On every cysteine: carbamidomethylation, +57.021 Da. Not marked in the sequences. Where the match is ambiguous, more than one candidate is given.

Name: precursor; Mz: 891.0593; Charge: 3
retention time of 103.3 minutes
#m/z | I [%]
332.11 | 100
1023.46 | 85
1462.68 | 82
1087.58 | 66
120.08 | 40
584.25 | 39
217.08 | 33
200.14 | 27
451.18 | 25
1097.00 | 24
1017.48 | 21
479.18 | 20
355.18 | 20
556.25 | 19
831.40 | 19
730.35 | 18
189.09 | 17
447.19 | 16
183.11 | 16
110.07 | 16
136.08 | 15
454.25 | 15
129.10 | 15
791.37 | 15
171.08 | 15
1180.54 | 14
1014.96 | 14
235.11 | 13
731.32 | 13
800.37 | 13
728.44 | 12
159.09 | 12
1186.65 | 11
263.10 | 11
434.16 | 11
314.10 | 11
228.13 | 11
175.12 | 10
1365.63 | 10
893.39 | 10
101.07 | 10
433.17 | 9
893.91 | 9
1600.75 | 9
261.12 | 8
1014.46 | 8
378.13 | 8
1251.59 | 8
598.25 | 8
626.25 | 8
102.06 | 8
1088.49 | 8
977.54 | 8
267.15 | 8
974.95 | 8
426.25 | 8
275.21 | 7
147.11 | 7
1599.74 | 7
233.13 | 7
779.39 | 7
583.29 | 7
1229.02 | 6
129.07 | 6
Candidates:
1. TDDFFPYADHPNAYWTGYFTSR	99%
Mods: none; Formula: C126H159N29O37; Calculated mass: 2670.1452 Da; Error: +4.1 ppm; Bond coverage: 14 of 21; Protein: Alpha-mannosidase (RchiOBHm_Chr2g0176491, A0A2P6S6R7); Location: 345-366; Measured neutral mass: 2670.156 Da; Order not shown by the fragments: T1-D2, Y7-D9, G17-S21
Peak assignments: {"175.12": "y1", "730.35": "y6", "831.40": "y7", "1017.48": "y8", "1180.54": "y9", "1251.59": "y10", "1365.63": "y11", "1462.68": "y12", "1599.74": "y13", "800.37": "y13++", "974.95": "y16++", "1023.46": "y17++", "1097.00": "y18++", "217.08": "b2", "332.11": "b3", "479.18": "b4", "626.25": "b5", "791.37": "y13-H2O++", "1014.46": "y17-H2O++", "1014.96": "y17-NH3++", "1088.49": "y18-NH3++", "314.10": "b3-H2O", "189.09": "a2", "451.18": "a4", "598.25": "a5", "233.13": "int. PY-CO", "261.12": "int. PY", "263.10": "int. DF", "378.13": "int. DDF", "447.19": "int. PYAD", "584.25": "int. PYADH", "110.07": "immonium H", "120.08": "immonium F", "136.08": "immonium Y", "159.09": "immonium W", "1600.75": "y13 iso1"}

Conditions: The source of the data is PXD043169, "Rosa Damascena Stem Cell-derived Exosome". The sample was sourced from Rosa x damascena. Proteins lysed in SDS buffer by boiling, quantified by BCA, 20 µg separated by 12% SDS-PAGE, gel sliced into molecular-weight fractions, reduced, alkylated, in-gel trypsin digested, peptides extracted; LC-MS/MS on Q Exactive. Sample conditions: material: stem cell-derived exosome; extract: SDS-PAGE in-gel tryptic digest. The digesting enzyme was trypsin. Mass spectrometer: Q Exactive.